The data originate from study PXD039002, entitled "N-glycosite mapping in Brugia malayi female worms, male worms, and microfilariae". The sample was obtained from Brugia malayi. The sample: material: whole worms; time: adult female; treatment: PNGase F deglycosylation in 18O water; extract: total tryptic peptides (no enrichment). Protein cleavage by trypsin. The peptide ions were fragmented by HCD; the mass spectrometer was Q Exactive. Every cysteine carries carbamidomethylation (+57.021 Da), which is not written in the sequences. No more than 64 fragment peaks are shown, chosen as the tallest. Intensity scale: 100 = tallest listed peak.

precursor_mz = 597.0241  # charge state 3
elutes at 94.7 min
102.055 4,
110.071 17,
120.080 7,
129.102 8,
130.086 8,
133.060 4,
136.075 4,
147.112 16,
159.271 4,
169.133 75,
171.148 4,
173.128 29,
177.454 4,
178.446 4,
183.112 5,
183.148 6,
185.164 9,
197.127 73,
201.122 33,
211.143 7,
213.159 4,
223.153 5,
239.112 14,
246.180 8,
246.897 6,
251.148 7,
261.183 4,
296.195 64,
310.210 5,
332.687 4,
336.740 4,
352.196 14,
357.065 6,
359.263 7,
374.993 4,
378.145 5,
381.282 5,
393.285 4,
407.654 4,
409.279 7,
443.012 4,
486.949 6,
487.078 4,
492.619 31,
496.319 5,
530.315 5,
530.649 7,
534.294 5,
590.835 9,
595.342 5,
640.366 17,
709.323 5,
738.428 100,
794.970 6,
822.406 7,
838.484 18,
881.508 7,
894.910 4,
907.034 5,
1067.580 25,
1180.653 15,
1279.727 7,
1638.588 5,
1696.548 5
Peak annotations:
- 102.055: immonium E
- 110.071: immonium H
- 129.102: y1-H2O
- 130.086: y1-NH3
- 147.112: y1
- 169.133: int PV-CO
- 173.128: a2
- 183.112: b2-H2O
- 183.148: int LP-CO
- 185.164: int VL-CO
- 197.127: int PV
- 201.122: b2
- 211.143: int LP
- 213.159: int VL
- 223.153: int HI-CO
- 239.112: int TH
- 246.180: y2
- 251.148: int HI
- 296.195: b3-H2O
- 310.210: int LPV
- 352.196: int ITH
- 359.263: y3
- 409.279: int LPVV
- 492.619: y14 3+
- 496.319: y4
- 530.315: y15 3+
- 530.649: y15 3+ iso1
- 534.294: y10 2+
- 590.835: y11 2+
- 595.342: int PVVLGE
- 640.366: y12 2+
- 738.428: y14 2+
- 794.970: y15 2+
- 838.484: y16 2+
- 881.508: y8
- 1067.580: y10
- 1180.653: y11
- 1279.727: y12
Proposed peptide: LSLPVVLGENGITHIVK
Reliability: 0.99
Molecular formula: C82H141N21O23 | Matched intensity: 85% | Bonds covered: 11 of 16 | Source protein: L-lactate dehydrogenase (Bma-ldh-1, A0A0I9N7Y1) | Residues: 308-324 | Taxon: Brugia malayi | Observed mass: 1788.050 Da